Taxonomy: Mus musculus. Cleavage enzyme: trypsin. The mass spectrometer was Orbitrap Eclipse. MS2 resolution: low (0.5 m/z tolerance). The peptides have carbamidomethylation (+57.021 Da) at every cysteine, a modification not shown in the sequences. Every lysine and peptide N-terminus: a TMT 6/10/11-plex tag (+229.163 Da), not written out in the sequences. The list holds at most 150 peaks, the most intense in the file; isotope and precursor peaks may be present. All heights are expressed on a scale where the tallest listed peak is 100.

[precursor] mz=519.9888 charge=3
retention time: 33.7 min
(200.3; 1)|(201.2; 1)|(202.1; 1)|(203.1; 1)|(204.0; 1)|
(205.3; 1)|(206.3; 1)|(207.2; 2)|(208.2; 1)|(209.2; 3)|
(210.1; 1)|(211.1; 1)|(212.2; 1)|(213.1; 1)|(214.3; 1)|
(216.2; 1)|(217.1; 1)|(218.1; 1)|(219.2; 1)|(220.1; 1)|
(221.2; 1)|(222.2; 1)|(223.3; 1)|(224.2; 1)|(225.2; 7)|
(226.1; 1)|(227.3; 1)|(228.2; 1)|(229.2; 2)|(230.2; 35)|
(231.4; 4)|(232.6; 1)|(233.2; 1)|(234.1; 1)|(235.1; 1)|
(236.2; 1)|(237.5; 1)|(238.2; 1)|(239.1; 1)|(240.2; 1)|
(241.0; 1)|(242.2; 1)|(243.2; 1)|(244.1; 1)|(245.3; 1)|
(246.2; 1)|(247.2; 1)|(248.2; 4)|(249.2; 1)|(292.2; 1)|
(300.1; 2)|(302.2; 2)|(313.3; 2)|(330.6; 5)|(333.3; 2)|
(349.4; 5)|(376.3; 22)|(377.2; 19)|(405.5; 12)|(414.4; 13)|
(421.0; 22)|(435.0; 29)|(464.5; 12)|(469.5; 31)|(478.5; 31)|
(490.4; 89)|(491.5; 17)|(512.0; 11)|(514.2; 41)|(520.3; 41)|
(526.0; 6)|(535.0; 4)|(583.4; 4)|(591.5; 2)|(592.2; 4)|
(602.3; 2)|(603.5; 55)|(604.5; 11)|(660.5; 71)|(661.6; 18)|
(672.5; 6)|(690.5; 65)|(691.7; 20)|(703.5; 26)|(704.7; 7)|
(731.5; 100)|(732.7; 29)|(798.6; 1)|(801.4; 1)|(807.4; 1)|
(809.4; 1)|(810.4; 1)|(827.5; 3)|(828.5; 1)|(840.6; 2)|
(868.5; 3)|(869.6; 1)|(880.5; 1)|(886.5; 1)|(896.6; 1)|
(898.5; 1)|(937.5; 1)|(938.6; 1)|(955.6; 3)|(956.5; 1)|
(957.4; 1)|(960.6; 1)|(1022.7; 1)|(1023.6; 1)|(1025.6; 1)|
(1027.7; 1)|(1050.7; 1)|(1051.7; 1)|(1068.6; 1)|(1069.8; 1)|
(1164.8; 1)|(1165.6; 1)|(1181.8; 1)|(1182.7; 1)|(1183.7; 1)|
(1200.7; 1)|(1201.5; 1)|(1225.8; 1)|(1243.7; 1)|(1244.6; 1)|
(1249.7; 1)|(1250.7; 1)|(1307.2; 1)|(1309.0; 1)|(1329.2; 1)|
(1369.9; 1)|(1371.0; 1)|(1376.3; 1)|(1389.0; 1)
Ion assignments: 376.3: y1 +K, 690.5: y4 +SIN, 827.5: y5 +H, 414.4: y5²⁺, 591.5: y9²⁺, 660.5: b4, 731.5: b5 +A, 868.5: b6 +H, 435.0: b6²⁺, 592.2: b9²⁺ +SIN, 672.5: y4-H2O, 405.5: y5-H2O²⁺, 349.4: a1, 703.5: a5, 469.5: b7-H2O²⁺ or y7-H2O²⁺, 478.5: y7²⁺ or b7²⁺, 490.4: y2 or b2, 603.5: y3 or b3, 514.2: prec-H2O³⁺, 661.6: b4 13C, 691.7: y4 13C, 732.7: b5 13C, 828.5: y5 13C, 869.6: b6 13C
Match: FILGAHSINK
Est. probability: 99%
Formula: C67[13C]8H122N16[15N]2O17; Matched intensity: 72%; Backbone bonds with an ion: 5 of 9; Source protein: Granzyme A (Gzma, P11032); Residues: 78-87